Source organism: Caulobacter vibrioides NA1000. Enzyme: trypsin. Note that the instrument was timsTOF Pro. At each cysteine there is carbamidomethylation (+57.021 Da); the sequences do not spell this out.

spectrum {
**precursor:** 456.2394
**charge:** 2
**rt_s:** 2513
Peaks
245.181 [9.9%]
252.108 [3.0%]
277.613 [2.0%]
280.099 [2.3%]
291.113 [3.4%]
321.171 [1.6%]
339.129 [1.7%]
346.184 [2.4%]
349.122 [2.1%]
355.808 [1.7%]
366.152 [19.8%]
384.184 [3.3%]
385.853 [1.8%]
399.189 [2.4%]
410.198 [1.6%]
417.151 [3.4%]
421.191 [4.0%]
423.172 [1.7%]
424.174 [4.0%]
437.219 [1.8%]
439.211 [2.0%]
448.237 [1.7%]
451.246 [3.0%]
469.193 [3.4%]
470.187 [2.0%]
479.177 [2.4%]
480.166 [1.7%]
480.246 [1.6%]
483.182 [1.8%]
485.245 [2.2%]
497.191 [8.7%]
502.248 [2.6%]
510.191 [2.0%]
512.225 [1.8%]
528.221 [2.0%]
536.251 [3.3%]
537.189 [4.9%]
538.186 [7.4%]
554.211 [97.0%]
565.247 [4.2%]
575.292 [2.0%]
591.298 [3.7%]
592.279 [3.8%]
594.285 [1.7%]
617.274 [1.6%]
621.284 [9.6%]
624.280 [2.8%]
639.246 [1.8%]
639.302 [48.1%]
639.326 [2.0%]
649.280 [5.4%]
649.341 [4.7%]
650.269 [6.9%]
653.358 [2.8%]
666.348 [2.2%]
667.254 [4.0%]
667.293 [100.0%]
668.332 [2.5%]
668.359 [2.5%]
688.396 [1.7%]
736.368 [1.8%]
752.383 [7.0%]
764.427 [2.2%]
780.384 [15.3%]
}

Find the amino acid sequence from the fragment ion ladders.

Precursor m/z = 456.2394, charge = 2+, neutral mass = 910.464 Da.

b series (read from the N-terminus; start 1.007, a proton):
b2 252.108: +251.101 = a gap consistent with H + N
b? 366.152: +114.044 = possibly N, or G + G
b? 497.191: +131.039 = M
b? 554.211: +57.020 = G
b? 667.293: +113.082 = L/I
b? 780.384: +113.091 = L/I
(MH+ - H2O) less the final b ion: 113.08 = L/I

The steps fix <gap 251.101><gap 114.044>MGLLL, where a mass stands for residues that they leave open. Each L may be isoleucine.

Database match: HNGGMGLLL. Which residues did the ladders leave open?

251.101 Da is HN, whose residues add up to 251.102.
114.044 Da is GG, whose residues add up to 114.043.
Whole peptide: calculated 910.469 Da, measured 910.464.

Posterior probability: 99%
Peak labels:
b7: 667.293
b6: 554.211
a7: 639.302
b4: 366.152
b8: 780.384
y2: 245.181
b5: 497.191
a8: 752.383
b7-NH3: 650.269
b7-H2O: 649.280
b6-NH3: 537.189
a5: 469.193
b2: 252.108
b5-H2O: 479.177
b4-NH3: 349.122
b6++: 277.613
b5-NH3: 480.166